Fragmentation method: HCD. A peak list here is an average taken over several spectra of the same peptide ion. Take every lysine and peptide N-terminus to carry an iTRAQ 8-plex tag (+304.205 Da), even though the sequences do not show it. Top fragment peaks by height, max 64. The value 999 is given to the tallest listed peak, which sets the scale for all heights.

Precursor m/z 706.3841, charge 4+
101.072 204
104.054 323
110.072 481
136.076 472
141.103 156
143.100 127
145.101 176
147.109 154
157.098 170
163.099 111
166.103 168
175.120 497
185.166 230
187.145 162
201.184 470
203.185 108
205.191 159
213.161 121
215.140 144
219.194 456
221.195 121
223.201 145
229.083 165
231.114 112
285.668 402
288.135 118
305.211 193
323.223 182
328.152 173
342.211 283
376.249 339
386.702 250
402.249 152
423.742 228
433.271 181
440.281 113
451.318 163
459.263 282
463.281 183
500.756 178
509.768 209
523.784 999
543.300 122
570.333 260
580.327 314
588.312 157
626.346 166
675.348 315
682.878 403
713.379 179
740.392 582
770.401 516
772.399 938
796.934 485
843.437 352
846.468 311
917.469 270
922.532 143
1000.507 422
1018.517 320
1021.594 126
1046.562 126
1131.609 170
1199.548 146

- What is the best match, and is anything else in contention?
  1. ASYSGFTLVLDSQQVEEGKR [99%]

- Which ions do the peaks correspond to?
  y1 at 175.120, y5 at 922.532, y6 at 1021.594, y9(2+) at 682.878, y10(2+) at 740.392, y11(2+) at 796.934, y12(2+) at 846.468, b1 at 376.249, b2 at 463.281, b3 at 626.346, b4 at 713.379, b5 at 770.401, b6 at 917.469, b7 at 1018.517, b8 at 1131.609, b7-H2O at 1000.507, immonium Q at 101.072, immonium Y at 136.076, whole tag at 305.211

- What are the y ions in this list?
  y1, y5, y6, y9, y10, y11 and y12.

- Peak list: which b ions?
  b1, b2, b3, b4, b5, b6, b7 and b8.